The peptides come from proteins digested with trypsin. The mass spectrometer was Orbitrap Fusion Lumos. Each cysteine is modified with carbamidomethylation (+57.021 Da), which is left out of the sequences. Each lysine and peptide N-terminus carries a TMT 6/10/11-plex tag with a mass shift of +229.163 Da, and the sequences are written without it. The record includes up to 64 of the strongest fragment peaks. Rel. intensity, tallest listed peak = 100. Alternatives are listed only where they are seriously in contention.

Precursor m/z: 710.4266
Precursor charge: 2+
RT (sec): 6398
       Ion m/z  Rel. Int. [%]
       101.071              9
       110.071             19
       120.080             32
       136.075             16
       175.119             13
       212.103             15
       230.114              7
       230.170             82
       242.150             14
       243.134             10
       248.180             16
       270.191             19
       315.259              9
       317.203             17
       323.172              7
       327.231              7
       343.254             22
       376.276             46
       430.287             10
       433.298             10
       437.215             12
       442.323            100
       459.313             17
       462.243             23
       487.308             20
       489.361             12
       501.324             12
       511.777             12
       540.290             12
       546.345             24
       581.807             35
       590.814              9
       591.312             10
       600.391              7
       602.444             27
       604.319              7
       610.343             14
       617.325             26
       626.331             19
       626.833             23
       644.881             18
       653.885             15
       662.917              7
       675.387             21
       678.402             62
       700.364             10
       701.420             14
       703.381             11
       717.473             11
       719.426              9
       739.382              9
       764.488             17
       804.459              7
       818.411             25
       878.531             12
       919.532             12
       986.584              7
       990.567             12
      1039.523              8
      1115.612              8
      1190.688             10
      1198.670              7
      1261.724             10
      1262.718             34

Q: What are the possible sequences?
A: SLASN[Deamidated]DLKL
How sure: confident, 98%
Other contenders: none close

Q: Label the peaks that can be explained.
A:
- 230.170: intact tag
- 317.203: b1
- 430.287: b2
- 489.361: y2
- 501.324: b3
- 602.444: y3
- 644.881: b8²⁺
- 675.387: a5
- 701.420: precursor-H2O²⁺
- 703.381: b5
- 717.473: y4
- 818.411: b6
- 919.532: y6
- 990.567: y7

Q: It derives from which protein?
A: 3-hydroxyisobutyryl-CoA hydrolase (HIBCH, A0ABI7ZCK7), residues 410 to 418.